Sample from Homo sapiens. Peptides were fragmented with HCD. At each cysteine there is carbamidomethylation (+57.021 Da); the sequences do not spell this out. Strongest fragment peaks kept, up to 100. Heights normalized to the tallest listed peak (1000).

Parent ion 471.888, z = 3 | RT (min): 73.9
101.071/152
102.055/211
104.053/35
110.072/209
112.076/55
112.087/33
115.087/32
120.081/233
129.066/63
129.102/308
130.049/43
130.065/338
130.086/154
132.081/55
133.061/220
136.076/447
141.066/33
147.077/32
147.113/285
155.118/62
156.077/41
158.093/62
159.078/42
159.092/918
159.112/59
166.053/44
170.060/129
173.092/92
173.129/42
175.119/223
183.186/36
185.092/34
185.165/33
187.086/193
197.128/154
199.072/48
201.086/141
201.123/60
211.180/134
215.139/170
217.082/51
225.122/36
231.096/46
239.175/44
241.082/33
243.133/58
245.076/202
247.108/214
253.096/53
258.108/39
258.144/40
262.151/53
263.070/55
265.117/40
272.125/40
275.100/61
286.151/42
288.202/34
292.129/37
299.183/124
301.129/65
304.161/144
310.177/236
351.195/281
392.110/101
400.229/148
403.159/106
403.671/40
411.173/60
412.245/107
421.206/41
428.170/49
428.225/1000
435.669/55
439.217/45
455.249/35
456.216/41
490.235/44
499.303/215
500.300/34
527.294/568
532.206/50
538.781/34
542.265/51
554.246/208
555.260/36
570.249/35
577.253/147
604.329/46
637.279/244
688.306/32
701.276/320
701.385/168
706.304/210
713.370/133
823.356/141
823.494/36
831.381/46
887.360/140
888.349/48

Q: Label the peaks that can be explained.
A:
y1 +K: 147.113
y2 +Y: 310.177
y3 +E: 439.217
y4 +D: 554.246
y5 +M[Oxidation]: 701.276
y6 +W: 887.360
b3 +RAA: 299.183
b4 +E: 428.225
b5 +V: 527.294
b6 +W: 713.370
y1-18: 129.102
y1-17: 130.086
y2-17^2+: 147.077
y3-18: 421.206
y5-64: 637.279
y6-64: 823.356
y6-17^2+: 435.669
a4: 400.229
internal AAE: 272.125
internal M[Oxidation]DE: 392.110
Imm-E: 102.055
Imm-M: 104.053
Imm-R-17: 112.087
Imm-Y: 136.076
Imm-W: 159.092

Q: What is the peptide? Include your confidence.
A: RAAEVWM[Oxidation]DEYK
Chance of being right: 99%

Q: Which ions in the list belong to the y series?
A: y1, y2, y3, y4, y5 and y6.